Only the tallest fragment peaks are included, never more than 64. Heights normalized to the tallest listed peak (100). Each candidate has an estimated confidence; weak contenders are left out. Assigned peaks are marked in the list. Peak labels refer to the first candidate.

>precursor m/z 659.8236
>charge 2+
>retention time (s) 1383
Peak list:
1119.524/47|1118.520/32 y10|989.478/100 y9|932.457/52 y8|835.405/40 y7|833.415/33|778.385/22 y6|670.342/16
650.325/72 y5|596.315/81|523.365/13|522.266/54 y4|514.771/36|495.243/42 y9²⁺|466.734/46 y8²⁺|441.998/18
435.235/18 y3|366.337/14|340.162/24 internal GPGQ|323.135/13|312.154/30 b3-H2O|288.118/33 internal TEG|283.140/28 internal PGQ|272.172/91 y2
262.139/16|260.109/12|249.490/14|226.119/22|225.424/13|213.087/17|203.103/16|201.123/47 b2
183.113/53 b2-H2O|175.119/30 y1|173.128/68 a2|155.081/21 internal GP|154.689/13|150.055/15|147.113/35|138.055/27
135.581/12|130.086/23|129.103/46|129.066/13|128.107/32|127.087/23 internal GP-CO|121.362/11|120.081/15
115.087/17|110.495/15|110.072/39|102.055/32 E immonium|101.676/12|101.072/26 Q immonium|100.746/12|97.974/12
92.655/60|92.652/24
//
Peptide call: VTEGPGQQSYPR (confidence 99%)
Modifications: none
Intensity explained: 55%
Bonds covered: 10 of 11
Species: Sparus aurata
Precursor neutral mass: 1317.633 Da

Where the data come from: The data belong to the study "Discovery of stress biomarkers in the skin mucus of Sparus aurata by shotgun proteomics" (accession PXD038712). The sample material stems from Sparus aurata. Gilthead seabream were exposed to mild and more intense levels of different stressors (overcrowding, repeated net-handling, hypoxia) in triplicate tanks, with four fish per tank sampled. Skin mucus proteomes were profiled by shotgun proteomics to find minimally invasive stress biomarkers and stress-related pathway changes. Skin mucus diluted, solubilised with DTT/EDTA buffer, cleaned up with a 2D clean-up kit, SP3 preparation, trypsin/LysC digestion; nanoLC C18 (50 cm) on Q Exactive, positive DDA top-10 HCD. Experimental condition: material: skin mucus; treatment: hypoxia. enzyme=trypsin. Tandem mass spectra were obtained on Q Exactive.